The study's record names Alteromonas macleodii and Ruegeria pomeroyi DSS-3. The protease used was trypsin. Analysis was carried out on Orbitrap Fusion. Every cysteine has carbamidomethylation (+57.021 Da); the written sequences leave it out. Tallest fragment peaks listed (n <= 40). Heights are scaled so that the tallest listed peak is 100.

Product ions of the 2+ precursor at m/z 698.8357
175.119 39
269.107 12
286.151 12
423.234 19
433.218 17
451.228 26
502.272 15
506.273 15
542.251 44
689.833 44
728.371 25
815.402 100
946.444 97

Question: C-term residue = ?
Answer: That is arginine (R).

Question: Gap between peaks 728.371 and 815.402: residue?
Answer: That is a gap of 87.031, so it matches serine (S) (residue mass 87.032).

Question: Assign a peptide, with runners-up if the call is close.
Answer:
1) EALHMSPEQAQR: very strong

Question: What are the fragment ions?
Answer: {"y1": 175.119, "internal HM": 269.107, "y2-NH3": 286.151, "a4": 423.234, "b4-H2O": 433.218, "b4": 451.228, "y4": 502.272, "y9^2": 542.251, "parent-H2O^2": 689.833, "y6": 728.371, "y7": 815.402, "y8": 946.444}

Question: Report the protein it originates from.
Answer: Acetyltransferase, GNAT family (SPO3628, Q5LMD6, Ruegeria pomeroyi), residues 159 to 170.

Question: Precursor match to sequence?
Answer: Error +0.3 ppm vs. calculated m/z 698.8355.

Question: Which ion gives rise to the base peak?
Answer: The annotation at m/z 815.402 is y7, which stands for the last 7 residues (SPEQAQR), charge 1+.

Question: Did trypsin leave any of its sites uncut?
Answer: No missed cleavages.